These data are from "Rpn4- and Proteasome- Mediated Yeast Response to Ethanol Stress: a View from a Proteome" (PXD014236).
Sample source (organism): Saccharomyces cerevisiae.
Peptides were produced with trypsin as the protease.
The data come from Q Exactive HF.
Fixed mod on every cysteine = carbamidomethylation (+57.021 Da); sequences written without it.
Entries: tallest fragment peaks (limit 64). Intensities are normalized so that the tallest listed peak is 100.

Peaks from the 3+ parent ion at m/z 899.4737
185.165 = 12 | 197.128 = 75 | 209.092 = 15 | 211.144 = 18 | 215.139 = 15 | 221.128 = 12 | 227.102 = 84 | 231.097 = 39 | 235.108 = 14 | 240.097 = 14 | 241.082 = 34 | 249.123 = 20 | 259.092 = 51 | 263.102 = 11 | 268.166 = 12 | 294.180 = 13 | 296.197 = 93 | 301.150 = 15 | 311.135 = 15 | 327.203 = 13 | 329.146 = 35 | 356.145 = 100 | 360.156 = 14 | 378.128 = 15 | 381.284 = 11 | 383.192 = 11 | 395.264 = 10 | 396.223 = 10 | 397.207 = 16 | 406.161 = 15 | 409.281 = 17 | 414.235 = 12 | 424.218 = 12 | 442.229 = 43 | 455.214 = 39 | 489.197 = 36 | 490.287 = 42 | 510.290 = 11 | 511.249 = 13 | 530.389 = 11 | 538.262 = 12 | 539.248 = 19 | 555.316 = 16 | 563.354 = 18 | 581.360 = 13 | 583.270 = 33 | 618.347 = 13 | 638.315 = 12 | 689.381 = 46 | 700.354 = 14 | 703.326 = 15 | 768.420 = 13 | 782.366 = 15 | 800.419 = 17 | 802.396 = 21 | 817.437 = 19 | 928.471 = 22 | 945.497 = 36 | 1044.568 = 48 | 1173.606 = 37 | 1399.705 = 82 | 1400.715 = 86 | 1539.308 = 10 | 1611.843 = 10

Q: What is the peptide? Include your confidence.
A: EEFTPVVLATPIPEEVQQAQTEIK, probability 99%

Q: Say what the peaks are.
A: 356.145 is int PEE | 296.197 is int PVV | 1400.715 is y12 13C | 1399.705 is y12 | 259.092 is b2 | 1044.568 is y9 | 689.381 is y6 | 490.287 is y4 | 231.097 is a2 | 455.214 is int PEEV | 1173.606 is y10 | 945.497 is y8 | 489.197 is b4-18 | 241.082 is b2-18 | 583.270 is int PEEVQ | 928.471 is y8-17 | 802.396 is b7 | 817.437 is y7 | 800.419 is y7-17 | 409.281 is int PVVL | 406.161 is b3 | 301.150 is int AQT | 703.326 is b6 | 700.354 is y12(2+) | 581.360 is int PVVLAT | 618.347 is y5

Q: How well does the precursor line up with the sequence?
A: Expected m/z 899.4725; deviation +1.3 ppm.

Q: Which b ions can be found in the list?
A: b2, b3, b6 and b7.